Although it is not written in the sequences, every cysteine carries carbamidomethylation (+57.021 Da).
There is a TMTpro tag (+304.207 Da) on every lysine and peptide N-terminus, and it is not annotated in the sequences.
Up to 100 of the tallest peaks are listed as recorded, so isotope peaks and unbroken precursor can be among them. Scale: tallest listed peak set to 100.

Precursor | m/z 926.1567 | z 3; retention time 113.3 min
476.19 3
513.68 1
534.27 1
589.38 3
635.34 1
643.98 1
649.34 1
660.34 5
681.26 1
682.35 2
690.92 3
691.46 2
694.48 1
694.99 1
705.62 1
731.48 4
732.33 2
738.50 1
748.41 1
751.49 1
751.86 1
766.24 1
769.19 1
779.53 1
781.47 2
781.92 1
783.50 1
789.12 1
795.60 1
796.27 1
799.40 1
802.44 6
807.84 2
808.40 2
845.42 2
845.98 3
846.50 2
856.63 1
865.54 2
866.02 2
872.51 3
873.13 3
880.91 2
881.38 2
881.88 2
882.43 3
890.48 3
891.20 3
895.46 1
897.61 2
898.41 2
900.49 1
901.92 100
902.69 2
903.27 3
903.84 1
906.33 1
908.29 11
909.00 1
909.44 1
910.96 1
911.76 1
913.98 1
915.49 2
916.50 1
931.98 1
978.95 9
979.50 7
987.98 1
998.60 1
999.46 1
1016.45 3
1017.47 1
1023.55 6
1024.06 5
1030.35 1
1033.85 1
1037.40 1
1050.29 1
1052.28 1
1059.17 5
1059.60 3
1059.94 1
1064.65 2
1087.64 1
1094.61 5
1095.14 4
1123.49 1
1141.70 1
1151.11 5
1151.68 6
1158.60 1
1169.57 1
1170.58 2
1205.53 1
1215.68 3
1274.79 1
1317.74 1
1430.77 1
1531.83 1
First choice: TTQIFMASTLYGAATLAAALDADR
Confidence in the match: probable
Molecular formula: C116[13C]7H199N29[15N]2O39S; Calculated monoisotopic mass: 2775.4438 Da; Mass error: +1.6 ppm; Explained intensity: 18%; Cleavages seen: 8 of 23; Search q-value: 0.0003; Observed mass: 2775.448 Da
Peak assignments:
  476.19 y(4)
  589.38 y(5)
  660.34 y(6)
  802.44 y(8)
  845.42 b(13) 2+
  978.95 b(16)-H2O 2+
  1016.45 y(10)
  1017.47 y(10) iso1
  1023.55 b(17) 2+
  1059.17 b(18) 2+
  1094.61 b(19) 2+
  1151.11 b(20) 2+
  1215.68 y(13)

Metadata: The material is from Streptomyces formicae. Recorded for this sample: material: whole-cell biomass; medium: SFM agar; time: 5 days growth. The proteins were cleaved with trypsin. Setup: Orbitrap Eclipse, CID. MS2 resolution: low (0.5 m/z tolerance).